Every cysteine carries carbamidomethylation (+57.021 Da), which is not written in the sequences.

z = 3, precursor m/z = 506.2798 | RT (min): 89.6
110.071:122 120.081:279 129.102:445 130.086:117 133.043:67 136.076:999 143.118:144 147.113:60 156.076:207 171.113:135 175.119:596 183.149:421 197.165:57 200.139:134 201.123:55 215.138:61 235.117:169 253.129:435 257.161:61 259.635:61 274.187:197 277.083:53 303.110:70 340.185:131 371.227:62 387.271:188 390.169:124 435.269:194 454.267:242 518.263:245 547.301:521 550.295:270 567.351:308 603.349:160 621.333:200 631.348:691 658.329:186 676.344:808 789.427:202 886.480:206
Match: KLEM[Oxidation]LPIECIVR
Match confidence: 99%
Mods: oxidation on M4
Elemental formula: C66H117N17O19S2
Monoisotopic mass: 1515.8153 Da
Error: +1.5 ppm
Intensity explained: 53%
Bond coverage: 9 of 11
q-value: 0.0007
Peak assignments: 133.043 Imm-C(cam), 175.119 y1, 257.161 y2-NH3, 259.635 b4^2, 274.187 y2, 277.083 internal EM[Oxidation], 340.185 internal PIE, 371.227 b3, 387.271 y3, 390.169 internal LEM[Oxidation], 454.267 b4-CH4SO, 518.263 b4, 547.301 y4, 567.351 b5-CH4SO, 603.349 a5, 631.348 b5, 658.329 y5-H2O, 676.344 y5, 789.427 y6, 886.480 y7

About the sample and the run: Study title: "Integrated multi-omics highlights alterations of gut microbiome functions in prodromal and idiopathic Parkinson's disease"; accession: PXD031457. Conditions of this sample: organism: human gut metagenome; material: feces. Protein cleavage by trypsin. The experiment used Q Exactive HF as its mass spectrometer.